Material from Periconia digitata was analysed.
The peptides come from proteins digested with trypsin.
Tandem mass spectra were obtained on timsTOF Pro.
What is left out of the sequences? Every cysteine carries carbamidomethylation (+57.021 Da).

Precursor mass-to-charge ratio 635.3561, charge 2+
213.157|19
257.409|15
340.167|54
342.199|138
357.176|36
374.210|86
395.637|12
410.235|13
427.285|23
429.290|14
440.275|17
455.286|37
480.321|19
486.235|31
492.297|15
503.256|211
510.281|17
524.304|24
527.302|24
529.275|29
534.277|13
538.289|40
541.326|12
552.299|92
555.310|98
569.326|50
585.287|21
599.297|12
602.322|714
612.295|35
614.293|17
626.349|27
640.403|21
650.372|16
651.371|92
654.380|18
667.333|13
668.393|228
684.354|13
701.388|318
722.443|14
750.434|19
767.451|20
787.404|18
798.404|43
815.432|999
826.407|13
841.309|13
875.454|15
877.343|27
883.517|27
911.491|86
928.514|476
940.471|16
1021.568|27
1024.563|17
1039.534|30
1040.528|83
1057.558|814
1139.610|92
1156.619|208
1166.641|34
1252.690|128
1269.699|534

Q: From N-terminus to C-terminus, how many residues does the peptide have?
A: Length: 11 residues.

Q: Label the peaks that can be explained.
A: y3 +QAR at 374.210, y4 +E at 503.256, y5 +V at 602.322, y6 +V at 701.388, y7 +N at 815.432, y8 +L at 928.514, y9 +E at 1057.558, y9++ at 529.275, y10 +V at 1156.619, b2 +LV at 213.157, b3 +E at 342.199, b4 +L at 455.286, b5 +N at 569.326, b6 +V at 668.393, b7 +V at 767.451, b9 +EQ at 1024.563, y4-NH3 at 486.235, y5-NH3 at 585.287, y6-NH3 at 684.354, y7-NH3 at 798.404, y8-NH3 at 911.491, y9-H2O at 1039.534, y9-NH3 at 1040.528, y10-NH3 at 1139.610, b5-NH3 at 552.299, b6-H2O at 650.372, b6-NH3 at 651.371, b7-NH3 at 750.434, a4 at 427.285, prec-H2O++ at 626.349, prec at 1269.699, int. ELN at 357.176

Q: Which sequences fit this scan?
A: LVELNVVEQAR
Estimated probability: 0.99

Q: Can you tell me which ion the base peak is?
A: m/z 815.432 is due to y7, that is, the last 7 residues (NVVEQAR), charge 1+.

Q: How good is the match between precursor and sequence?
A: m/z (calc) = 635.3617; error = -8.8 ppm.

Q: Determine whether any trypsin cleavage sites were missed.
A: Missed sites: 0.